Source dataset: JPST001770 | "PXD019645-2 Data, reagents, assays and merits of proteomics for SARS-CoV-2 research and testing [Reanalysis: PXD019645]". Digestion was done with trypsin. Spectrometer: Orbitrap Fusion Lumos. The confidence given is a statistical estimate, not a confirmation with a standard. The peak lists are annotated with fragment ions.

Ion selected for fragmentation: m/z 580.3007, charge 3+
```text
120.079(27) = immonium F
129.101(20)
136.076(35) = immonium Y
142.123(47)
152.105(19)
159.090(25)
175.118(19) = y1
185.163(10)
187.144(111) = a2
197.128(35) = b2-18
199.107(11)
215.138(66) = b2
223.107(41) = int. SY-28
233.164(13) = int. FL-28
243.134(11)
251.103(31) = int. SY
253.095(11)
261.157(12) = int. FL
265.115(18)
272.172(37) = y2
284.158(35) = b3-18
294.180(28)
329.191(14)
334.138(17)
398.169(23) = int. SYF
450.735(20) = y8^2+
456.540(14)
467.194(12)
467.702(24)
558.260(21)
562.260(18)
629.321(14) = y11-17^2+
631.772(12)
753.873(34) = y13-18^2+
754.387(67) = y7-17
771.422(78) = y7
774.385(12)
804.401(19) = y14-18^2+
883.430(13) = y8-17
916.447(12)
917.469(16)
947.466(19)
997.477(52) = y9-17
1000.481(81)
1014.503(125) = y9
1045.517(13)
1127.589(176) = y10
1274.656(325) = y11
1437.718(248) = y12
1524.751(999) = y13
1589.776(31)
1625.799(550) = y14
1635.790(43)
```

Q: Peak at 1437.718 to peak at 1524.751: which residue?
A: A residue mass of 87.032, that of serine (S), matches the observed gap of 87.033.

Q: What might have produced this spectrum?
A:
1) ITSYFLNEGSQARPR - almost certain, 99%

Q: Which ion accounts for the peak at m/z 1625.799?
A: m/z: 1625.799 | Ion: y14 | Description: the last 14 residues (TSYFLNEGSQARPR), charge 1+